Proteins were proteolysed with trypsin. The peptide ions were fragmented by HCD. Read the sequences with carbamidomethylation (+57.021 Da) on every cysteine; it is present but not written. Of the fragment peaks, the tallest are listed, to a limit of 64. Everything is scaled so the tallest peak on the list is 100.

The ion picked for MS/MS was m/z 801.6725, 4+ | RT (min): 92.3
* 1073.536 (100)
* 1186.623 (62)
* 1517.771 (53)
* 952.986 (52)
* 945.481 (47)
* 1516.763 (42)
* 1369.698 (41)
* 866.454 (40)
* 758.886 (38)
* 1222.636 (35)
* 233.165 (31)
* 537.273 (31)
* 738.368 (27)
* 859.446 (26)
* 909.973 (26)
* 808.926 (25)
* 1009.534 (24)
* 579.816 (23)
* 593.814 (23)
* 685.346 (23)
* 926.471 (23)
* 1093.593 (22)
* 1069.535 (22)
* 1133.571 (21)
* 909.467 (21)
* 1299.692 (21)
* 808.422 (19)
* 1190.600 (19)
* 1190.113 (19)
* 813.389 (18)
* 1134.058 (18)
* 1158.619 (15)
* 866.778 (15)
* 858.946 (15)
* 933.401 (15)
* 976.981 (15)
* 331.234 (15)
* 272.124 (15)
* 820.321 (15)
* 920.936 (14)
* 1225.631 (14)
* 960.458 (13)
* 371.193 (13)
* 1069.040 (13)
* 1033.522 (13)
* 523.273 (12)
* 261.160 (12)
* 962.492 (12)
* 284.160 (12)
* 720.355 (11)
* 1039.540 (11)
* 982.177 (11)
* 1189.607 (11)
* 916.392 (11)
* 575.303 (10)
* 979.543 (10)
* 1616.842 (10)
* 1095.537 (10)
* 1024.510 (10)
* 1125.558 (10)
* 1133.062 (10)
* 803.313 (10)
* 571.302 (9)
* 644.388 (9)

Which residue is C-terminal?
Lysine [K].

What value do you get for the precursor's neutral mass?
3202.661 Da, found by subtracting 1.00728 from the m/z and multiplying the difference by 4.

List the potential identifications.
LFNLREGDQLLSTTVFFENIKYEDALK
Confidence: secure, 99%

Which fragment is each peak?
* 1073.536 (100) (b9)
* 1186.623 (62) (b10)
* 1517.771 (53) (y12 iso1)
* 952.986 (52) (y16 2+)
* 945.481 (47) (b8)
* 1516.763 (42) (y12)
* 1369.698 (41) (y11)
* 866.454 (40) (y7)
* 758.886 (38) (y12 2+)
* 1222.636 (35) (y10)
* 233.165 (31) (a2)
* 537.273 (31) (b9 2+)
* 738.368 (27) (y6)
* 859.446 (26) (y14 2+ iso1)
* 909.973 (26) (y15 2+ iso1)
* 808.926 (25) (y13 2+ iso1)
* 1009.534 (24) (y17 2+)
* 579.816 (23) (?)
* 593.814 (23) (b10 2+)
* 685.346 (23) (y11 2+)
* 926.471 (23) (?)
* 1093.593 (22) (y9)
* 1069.535 (22) (?)
* 1133.571 (21) (?)
* 909.467 (21) (y15 2+)
* 1299.692 (21) (b11)
* 808.422 (19) (y13 2+)
* 1190.600 (19) (?)
* 1190.113 (19) (?)
* 813.389 (18) (?)
* 1134.058 (18) (?)
* 1158.619 (15) (a10)
* 866.778 (15) (?)
* 858.946 (15) (y14 2+)
* 933.401 (15) (?)
* 976.981 (15) (?)
* 331.234 (15) (y3)
* 272.124 (15) (?)
* 820.321 (15) (?)
* 920.936 (14) (?)
* 1225.631 (14) (?)
* 960.458 (13) (?)
* 371.193 (13) (?)
* 1069.040 (13) (?)
* 1033.522 (13) (?)
* 523.273 (12) (?)
* 261.160 (12) (b2)
* 962.492 (12) (?)
* 284.160 (12) (?)
* 720.355 (11) (y6-H2O)
* 1039.540 (11) (?)
* 982.177 (11) (?)
* 1189.607 (11) (?)
* 916.392 (11) (?)
* 575.303 (10) (y5)
* 979.543 (10) (y8)
* 1616.842 (10) (?)
* 1095.537 (10) (?)
* 1024.510 (10) (?)
* 1125.558 (10) (?)
* 1133.062 (10) (?)
* 803.313 (10) (?)
* 571.302 (9) (?)
* 644.388 (9) (b5)